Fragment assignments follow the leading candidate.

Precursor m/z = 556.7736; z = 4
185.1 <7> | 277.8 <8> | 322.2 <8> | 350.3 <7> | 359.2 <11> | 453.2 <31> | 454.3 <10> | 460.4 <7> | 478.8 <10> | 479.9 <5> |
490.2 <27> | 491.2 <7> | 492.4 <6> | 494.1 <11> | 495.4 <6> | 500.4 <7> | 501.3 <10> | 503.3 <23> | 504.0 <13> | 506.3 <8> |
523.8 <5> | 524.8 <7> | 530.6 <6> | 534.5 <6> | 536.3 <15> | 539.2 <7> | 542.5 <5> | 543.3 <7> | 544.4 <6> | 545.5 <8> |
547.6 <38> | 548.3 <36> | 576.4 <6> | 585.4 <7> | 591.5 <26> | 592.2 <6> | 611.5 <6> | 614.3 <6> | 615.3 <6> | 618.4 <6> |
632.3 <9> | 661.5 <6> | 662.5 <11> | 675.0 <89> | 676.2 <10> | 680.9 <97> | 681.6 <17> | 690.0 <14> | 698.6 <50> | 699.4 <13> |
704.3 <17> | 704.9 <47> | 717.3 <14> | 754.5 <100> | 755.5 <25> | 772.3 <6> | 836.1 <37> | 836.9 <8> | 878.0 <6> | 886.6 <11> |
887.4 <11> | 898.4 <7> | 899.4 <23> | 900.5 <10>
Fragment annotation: 322.2 -> y2; 453.2 -> y3; 277.8 -> y4++; 717.3 -> y5; 359.2 -> y5++; 185.1 -> b2; 772.3 -> b8; 690.0 -> b14++; 754.5 -> b15++; 836.1 -> b16++; 886.6 -> b17++; 591.5 -> b17+++; 536.3 -> y4-H2O; 501.3 -> a6; 680.9 -> y18+++ or b14-H2O++; 454.3 -> y3 13C
Leading candidate: IAGASEKDIVHSGLEYTMM(ox)R
Confidence: moderate, 70%
Other possibilities: IAGASEKDIVHSGLEYTM(ox)MR, very weak, 25%

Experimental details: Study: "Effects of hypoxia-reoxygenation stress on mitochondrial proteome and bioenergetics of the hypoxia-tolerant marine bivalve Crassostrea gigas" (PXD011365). Organism of origin: Magallana gigas. Recorded for this sample: material: gill mitochondria; extract: phosphoprotein-enriched mitochondrial proteins. Protein digestion was performed with trypsin. MS2 resolution: low (0.5 m/z tolerance).